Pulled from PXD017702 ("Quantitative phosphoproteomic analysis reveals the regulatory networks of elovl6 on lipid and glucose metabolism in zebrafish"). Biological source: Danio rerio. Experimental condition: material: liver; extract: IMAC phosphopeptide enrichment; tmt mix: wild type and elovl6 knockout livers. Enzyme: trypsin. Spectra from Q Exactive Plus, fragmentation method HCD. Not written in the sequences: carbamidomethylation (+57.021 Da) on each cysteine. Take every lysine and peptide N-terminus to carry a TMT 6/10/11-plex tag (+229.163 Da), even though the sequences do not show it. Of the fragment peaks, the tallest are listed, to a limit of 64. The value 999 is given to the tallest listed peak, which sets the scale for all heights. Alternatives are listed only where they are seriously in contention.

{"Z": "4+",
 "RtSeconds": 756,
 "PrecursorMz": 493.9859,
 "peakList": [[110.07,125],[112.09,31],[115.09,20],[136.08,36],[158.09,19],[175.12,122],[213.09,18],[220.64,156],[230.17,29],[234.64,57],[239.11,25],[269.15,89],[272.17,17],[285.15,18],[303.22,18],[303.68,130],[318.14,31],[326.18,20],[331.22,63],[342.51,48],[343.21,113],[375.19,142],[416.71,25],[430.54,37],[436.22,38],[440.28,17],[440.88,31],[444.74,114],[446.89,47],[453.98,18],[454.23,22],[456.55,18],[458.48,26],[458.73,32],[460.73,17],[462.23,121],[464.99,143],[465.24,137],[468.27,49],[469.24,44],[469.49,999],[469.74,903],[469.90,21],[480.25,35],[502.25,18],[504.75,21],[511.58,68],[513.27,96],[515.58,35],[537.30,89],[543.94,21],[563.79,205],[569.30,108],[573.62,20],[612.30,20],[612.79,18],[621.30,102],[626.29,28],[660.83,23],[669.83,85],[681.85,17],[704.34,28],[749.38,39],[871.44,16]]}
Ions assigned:
110.07  imm. H
112.09  imm. R-NH3
136.08  imm. Y
158.09  y1-NH3
175.12  y1
213.09  PD internal
230.17  intact tag
234.64  b2++
239.11  TH internal
269.15  b3-H3PO4++
285.15  y5++
303.22  a1
318.14  b3++
326.18  y3-NH3
331.22  b1
342.51  y8+++
343.21  y3
375.19  b5-H3PO4++
436.22  y7-NH3++
440.28  a2
444.74  y7++
446.89  y11+++
468.27  b2
469.49  prec-H3PO4++++
469.74  prec-H3PO4++++ isotope
504.75  y8-NH3++
513.27  y8++
537.30  b3-H3PO4
563.79  y9++
569.30  y5
612.30  y10-H2O++
612.79  y10-NH3++
621.30  y10++
660.83  y11-H2O++
669.83  y11++
704.34  y12-H3PO4++
749.38  b5-H3PO4
871.44  y7-NH3
Interpretation: THS(ph)PDTHYRPEPAR
Chance of being right: 99%
Modified residues: phosphorylation on S3; Calculated monoisotopic mass: 1971.9155 Da; Share of listed intensity explained: 76%; Backbone bonds with an ion: 10 of 13; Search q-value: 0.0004; Species: Danio rerio; Stretches of unproven order: Y8-R9, P10-E11, P12-A13